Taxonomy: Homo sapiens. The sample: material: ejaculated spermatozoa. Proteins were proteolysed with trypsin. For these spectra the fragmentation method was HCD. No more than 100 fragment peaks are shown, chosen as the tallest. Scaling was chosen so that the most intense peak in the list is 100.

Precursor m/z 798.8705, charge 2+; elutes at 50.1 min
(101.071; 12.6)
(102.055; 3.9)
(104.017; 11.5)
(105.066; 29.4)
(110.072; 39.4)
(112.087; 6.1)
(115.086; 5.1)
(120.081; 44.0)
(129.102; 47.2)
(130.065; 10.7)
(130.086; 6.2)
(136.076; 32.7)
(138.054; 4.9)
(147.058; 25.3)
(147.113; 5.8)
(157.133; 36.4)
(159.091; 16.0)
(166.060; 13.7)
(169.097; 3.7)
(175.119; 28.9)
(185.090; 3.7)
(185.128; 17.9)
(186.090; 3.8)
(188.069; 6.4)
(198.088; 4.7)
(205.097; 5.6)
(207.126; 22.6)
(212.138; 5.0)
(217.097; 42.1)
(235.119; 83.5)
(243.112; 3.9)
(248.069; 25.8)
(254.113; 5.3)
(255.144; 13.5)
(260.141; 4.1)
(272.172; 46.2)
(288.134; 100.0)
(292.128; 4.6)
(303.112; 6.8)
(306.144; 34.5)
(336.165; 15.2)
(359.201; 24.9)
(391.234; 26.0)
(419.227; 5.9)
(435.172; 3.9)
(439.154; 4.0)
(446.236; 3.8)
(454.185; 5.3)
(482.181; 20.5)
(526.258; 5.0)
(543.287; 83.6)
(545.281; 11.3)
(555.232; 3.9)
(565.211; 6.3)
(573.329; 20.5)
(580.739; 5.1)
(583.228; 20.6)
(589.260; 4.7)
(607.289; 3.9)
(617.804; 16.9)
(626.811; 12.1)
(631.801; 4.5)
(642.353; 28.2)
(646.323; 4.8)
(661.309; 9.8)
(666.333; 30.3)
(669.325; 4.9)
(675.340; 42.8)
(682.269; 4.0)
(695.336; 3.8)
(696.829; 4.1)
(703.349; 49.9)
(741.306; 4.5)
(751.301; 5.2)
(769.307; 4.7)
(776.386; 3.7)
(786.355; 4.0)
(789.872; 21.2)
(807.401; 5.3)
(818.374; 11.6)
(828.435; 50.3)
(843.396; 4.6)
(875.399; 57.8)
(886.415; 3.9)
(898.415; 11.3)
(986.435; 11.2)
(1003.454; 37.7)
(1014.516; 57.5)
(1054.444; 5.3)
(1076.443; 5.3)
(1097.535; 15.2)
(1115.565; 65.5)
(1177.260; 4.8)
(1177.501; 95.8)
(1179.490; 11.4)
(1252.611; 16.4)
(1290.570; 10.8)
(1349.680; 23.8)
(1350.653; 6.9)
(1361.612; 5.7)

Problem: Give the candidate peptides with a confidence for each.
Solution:
  SC(cam)PHTWWVPSSPR, 0.99

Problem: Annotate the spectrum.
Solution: 175.12 y_1 +R | 272.17 y_2 +P | 359.20 y_3 +S | 446.24 y_4 +S | 543.29 y_5 +P | 642.35 y_6 +V | 828.44 y_7 +W | 1014.52 y_8 +W | 1115.57 y_9 +T | 1252.61 y_10 +H | 626.81 y_10(2+) | 1349.68 y_11 +P | 675.34 y_11(2+) | 248.07 b_2 +SC(cam) | 482.18 b_4 +PH | 583.23 b_5 +T | 769.31 b_6 +W | 1054.44 b_8 +WV | 255.14 y_2-17 | 526.26 y_5-17 | 1097.54 y_9-18 | 617.80 y_10-18(2+) | 666.33 y_11-18(2+) | 565.21 b_5-18 | 751.30 b_6-18 | 454.19 a_4 | 555.23 a_5 | 789.87 precursor-18(2+) | 336.17 int(PHT) | 110.07 imm. H | 112.09 imm. R-17 | 159.09 imm. W

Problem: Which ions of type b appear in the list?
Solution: b2, b4, b5, b6 and b8.

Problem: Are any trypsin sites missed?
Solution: There are none.

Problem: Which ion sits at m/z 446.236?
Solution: That peak, m/z 446.236, is y_4: the last 4 residues (SSPR), charge 1+.

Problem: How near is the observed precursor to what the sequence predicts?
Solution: Taking 798.8724 as the calculated m/z, the error equals -2.4 ppm.